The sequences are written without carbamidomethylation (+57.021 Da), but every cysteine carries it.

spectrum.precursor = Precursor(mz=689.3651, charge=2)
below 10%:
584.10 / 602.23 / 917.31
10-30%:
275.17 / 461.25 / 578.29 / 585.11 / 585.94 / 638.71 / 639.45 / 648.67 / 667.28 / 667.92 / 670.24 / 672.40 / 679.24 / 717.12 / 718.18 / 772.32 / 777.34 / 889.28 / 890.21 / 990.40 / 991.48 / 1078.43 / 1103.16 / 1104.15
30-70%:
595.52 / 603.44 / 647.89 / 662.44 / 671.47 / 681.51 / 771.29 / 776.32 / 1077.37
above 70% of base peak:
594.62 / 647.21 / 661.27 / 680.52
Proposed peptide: TAQSTIDSIADKK
Probability: 0.99
Precursor error: +0.7 ppm
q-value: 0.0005
From protein: Small ribosomal subunit protein bS20 (rpsT, B2UBA6)
Residues: 53-65
Order not shown by the fragments: S8-I9, A10-D11
Identified fragments: 275.17 [y2], 461.25 [y4], 584.10 [b6-H2O], 585.11 [b6-NH3], 602.23 [b6], 603.44 [y11^2], 638.71 [y12^2], 661.27 [y6], 662.44 [y6+i], 680.52 [precursor-H2O^2], 717.12 [b7], 718.18 [b7+i], 776.32 [y7], 777.34 [y7+i], 889.28 [y8], 890.21 [y8+i], 917.31 [b9], 990.40 [y9], 991.48 [y9+i], 1077.37 [y10], 1078.43 [y10+i], 1103.16 [b11], 1104.15 [b11+i]

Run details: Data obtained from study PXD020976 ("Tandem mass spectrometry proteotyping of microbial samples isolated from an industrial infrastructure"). Digestion protease: trypsin. Spectrometer: LTQ Orbitrap. Fragment masses are of low resolution, good to about 0.5 m/z.